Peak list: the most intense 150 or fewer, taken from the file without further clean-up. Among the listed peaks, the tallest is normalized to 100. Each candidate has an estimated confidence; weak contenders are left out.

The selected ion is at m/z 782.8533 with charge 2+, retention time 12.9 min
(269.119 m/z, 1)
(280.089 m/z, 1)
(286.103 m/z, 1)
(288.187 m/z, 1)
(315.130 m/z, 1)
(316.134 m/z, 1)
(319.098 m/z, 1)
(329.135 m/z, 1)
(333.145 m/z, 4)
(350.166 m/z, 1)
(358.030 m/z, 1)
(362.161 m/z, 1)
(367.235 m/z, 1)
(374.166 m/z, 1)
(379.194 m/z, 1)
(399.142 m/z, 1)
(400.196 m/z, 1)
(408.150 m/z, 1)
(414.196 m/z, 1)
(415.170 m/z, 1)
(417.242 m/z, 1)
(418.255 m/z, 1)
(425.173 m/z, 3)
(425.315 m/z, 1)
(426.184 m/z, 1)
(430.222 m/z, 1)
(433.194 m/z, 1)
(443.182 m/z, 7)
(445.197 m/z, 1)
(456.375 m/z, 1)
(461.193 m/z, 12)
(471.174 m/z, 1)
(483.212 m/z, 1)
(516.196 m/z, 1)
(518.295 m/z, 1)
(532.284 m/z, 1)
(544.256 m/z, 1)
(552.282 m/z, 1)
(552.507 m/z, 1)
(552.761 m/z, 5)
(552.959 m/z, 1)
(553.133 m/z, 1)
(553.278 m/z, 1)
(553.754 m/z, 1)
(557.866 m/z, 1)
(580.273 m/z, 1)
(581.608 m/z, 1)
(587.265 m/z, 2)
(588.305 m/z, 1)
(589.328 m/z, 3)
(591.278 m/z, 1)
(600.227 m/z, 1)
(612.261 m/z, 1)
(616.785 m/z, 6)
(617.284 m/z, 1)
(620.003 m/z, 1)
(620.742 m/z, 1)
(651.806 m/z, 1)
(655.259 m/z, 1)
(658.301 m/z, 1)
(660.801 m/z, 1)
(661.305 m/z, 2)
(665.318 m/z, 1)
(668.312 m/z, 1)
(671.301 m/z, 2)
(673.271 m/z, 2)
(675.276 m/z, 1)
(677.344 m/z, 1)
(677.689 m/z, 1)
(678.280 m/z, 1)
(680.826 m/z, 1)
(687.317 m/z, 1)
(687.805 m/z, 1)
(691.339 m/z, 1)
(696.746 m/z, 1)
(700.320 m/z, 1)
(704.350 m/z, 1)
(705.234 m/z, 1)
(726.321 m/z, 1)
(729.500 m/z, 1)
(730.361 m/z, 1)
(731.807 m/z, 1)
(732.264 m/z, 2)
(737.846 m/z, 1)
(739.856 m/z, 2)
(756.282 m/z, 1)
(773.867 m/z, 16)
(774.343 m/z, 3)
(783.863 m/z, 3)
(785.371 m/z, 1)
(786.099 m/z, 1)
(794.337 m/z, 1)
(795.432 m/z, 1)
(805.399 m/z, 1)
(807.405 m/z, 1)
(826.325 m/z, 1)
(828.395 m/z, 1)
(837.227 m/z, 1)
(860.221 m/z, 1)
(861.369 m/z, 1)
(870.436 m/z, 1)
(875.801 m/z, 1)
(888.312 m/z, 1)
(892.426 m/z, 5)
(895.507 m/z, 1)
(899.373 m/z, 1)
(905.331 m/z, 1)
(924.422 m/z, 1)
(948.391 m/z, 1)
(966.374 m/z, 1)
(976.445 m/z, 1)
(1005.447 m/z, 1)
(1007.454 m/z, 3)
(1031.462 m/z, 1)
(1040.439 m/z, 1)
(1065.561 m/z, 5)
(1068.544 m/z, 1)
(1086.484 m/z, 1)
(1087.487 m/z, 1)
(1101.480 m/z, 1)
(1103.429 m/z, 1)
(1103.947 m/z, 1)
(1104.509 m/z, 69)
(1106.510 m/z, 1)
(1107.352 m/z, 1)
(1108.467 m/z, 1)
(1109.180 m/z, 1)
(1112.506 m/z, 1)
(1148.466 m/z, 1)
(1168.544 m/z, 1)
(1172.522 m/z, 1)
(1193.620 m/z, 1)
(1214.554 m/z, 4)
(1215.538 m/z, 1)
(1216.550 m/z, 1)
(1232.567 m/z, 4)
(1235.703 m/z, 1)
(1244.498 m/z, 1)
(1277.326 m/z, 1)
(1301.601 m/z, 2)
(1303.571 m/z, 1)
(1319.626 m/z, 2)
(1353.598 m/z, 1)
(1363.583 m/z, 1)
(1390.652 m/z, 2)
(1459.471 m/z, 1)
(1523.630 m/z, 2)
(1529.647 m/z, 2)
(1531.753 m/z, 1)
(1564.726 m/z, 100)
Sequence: SSASQPDSTDATELR, 0.99
Modified residues: none
Calculated monoisotopic mass: 1563.7013 Da
Explained intensity: 46%
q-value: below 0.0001
From protein: Nitrogen regulatory protein areA GATA-like domain-containing protein (PDIGIT_LOCUS5209, A0A9W4UA55)
Species: Periconia digitata
Precursor neutral mass: 1563.692 Da
Order not fixed by the main ion series: E13-R15
Peak labels: b4-H2O (315.130), b4-H2O isotope (316.134), b4 (333.145), internal-SASQ (374.166), y3 (417.242), b5-H2O (443.182), b5 (461.193), y4 (518.295), y10 2+ (552.761), y5 (589.328), y11 2+ (616.785), y11 2+ isotope (617.284), b7-H2O (655.259), b7 (673.271), y6-NH3 (687.317), y6 (704.350), precursor-H2O 2+ (773.867), precursor-NH3 2+ (774.343), y7 (805.399), b9 (861.369), y8 (892.426), y9 (1007.454), y10-H2O (1086.484), y10-H2O isotope (1087.487), y10 (1104.509), b12 (1148.466), y11-H2O (1214.554), y11-NH3 (1215.538), y11 (1232.567), y12-H2O (1301.601), y12 (1319.626), y13 (1390.652)

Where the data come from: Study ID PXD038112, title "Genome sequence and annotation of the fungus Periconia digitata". Species sampled: Periconia digitata. Experimental condition: strain: Y3 (CNCM I-4278); material: mycelium. For digestion, trypsin was used. The instrument used was timsTOF Pro.